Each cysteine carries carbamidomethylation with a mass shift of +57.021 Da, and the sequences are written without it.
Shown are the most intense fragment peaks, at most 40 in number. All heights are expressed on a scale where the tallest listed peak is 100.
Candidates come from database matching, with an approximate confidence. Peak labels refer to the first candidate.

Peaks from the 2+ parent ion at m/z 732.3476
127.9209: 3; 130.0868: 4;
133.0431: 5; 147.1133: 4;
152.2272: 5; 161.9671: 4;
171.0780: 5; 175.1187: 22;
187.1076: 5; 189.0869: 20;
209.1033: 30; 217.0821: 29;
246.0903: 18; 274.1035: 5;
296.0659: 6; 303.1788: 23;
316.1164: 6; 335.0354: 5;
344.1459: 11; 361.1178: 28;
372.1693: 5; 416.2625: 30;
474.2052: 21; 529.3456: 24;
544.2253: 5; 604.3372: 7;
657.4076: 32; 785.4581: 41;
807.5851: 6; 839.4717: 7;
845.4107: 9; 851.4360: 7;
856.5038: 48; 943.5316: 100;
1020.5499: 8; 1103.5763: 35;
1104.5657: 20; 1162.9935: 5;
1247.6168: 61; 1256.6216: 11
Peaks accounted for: y1 +R (175.1187), y2 +Q (303.1788), y3 +L (416.2625), y4 +L (529.3456), y5 +Q (657.4076), y6 +Q (785.4581), y7 +A (856.5038), y8 +S (943.5316), y11 +GSC (1247.6168), b2 +SE (217.0821), b3 +G (274.1035), y7-NH3 (839.4717), a2 (189.0869), imm(C(cam)) (133.0431)
Potential peptides:
1) SEGSCSAQQLLQR (confident)
Chemical formula: C57H98N20O23S; Theoretical neutral mass: 1462.6834 Da; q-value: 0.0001

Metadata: Species in the dataset: Spodoptera frugiperda and Trichoplusia ni. Sample conditions: strain: High Five; material: cells; extract: tryptic peptides, high pH reversed-phase prefractionated; method: MaxQuant Andromeda peak list, HCD FTMS. The proteins were cleaved with trypsin. Fragment m/z values are singly charged equivalents where a charge could be assigned, and as recorded otherwise.